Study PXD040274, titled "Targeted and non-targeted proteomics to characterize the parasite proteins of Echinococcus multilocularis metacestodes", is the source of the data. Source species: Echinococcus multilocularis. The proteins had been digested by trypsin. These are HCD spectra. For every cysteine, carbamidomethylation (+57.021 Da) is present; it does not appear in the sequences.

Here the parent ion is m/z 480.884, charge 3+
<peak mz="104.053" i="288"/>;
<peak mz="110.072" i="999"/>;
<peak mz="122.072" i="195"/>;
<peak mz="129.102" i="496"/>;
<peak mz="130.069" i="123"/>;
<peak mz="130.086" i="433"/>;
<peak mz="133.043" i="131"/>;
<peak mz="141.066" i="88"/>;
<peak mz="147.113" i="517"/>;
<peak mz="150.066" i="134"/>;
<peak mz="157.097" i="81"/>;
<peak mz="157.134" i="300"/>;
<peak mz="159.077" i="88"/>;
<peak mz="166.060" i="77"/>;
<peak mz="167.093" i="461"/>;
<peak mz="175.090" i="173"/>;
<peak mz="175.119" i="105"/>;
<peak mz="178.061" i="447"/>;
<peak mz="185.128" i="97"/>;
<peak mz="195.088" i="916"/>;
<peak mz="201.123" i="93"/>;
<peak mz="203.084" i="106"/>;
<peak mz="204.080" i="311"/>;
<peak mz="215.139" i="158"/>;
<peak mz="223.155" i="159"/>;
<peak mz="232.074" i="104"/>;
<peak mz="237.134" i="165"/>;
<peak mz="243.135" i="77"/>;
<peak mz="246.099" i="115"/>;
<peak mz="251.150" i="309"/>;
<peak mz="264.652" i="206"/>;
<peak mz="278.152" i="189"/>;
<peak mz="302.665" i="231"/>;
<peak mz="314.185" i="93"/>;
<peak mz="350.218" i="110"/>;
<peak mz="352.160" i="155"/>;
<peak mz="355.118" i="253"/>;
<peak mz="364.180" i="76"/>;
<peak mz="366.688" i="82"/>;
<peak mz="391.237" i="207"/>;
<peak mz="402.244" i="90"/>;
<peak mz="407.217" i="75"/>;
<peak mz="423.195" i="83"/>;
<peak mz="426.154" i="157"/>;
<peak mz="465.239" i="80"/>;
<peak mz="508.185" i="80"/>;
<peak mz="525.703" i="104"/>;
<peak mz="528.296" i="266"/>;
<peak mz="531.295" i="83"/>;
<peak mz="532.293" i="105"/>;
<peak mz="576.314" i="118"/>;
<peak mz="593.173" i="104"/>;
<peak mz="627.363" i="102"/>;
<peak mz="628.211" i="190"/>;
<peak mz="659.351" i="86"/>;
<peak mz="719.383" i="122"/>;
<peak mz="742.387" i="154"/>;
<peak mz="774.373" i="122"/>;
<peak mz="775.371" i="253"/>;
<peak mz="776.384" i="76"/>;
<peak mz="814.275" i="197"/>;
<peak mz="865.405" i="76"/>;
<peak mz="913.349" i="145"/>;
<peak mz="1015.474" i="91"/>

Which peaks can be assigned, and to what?
Imm-H (110.07), b2 (195.09), y1 (147.11), y1-H2O (129.10), a2 (167.09), b3++ (178.06), y1-NH3 (130.09), int(CA-CO) (204.08), int(HL) (251.15), Imm-M (104.05), y4 (528.30), b3 (355.12), y3 (391.24), y4++ (264.65), b8 (814.28), b6 (628.21), y2 (278.15), int(VH) (237.13), int(HL-CO) (223.16), b4 (426.15), int(DVH) (352.16), y6 (742.39), b9 (913.35), Imm-C(cam) (133.04), int(VHL) (350.22), int(CA) (232.07), b10++ (525.70), y5 (627.36), y5++ (314.19), y9 (1015.47), int(AS-H2O) (141.07), int(AS) (159.08), int(ADVH) (423.20), y7++ (407.22)

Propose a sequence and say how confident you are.
GHCASDADVHLMK
Reliability: very high

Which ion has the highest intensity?
The peak at m/z 110.072 belongs to Imm-H, i.e. the immonium ion of histidine.

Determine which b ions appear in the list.
b2, b3, b4, b6, b8, b9 and b10.

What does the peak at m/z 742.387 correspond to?
The annotation at m/z 742.387 is y6, which stands for the last 6 residues (DVHLMK), charge 1+.

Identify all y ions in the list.
y1, y2, y3, y4, y5, y6, y7 and y9.